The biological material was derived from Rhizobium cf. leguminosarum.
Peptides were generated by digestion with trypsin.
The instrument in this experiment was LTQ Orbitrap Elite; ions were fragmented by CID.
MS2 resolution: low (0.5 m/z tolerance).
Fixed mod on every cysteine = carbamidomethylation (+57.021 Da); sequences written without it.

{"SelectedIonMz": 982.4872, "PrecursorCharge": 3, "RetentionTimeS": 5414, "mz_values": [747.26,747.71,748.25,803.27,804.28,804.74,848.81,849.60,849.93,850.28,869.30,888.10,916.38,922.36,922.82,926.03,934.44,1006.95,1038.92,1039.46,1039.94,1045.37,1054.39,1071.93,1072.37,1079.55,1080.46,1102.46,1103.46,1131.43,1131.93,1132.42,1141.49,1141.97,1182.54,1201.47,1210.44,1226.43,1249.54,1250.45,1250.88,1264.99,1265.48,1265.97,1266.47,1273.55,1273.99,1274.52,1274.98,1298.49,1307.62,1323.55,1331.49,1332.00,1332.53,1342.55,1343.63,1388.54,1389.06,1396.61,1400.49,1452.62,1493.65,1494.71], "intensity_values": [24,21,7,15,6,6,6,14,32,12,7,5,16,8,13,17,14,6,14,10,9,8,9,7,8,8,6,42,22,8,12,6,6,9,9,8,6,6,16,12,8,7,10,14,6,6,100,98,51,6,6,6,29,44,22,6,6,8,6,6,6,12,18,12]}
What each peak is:
ion	m/z
y7+	803.27
y8+ +I	916.38
y9+ +E	1045.37
y10+ +G	1102.46
y11+ +F	1249.54
y12+ +F	1396.61
y13+ +P	1493.65
y13++	747.26
y14++ +D	804.74
y19++	1038.92
y21++ +GK	1131.93
y22++ +T	1182.54
y24++ +PS	1273.99
y24+++	849.93
y25++ +D	1332.00
y26+++ +I	926.03
b9+	869.30
b11+ +PI	1079.55
b15+	1452.62
b17++ +PF	848.81
b18++ +F	922.82
b21++ +GEI	1072.37
b24++ +NNE	1250.88
b26++ +LA	1342.55
y7+ isotope	804.28
b11+ isotope	1080.46
y10+ isotope	1103.46
y13+ isotope	1494.71
Best hit: GIIDPSTGKPIGSNDPFFGEINNELADK
Confidence: 99%
Molecular formula: C130H201N33O45; Calculated monoisotopic mass: 2944.4454 Da; Precursor mass error: -1.9 ppm; Backbone bonds with an ion: 17 of 27; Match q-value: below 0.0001; Residues the ladder does not order: G1-I2, P5-S6, G8-K9, P10-I11, G12-N14, N22-E24, L25-A26, D27-K28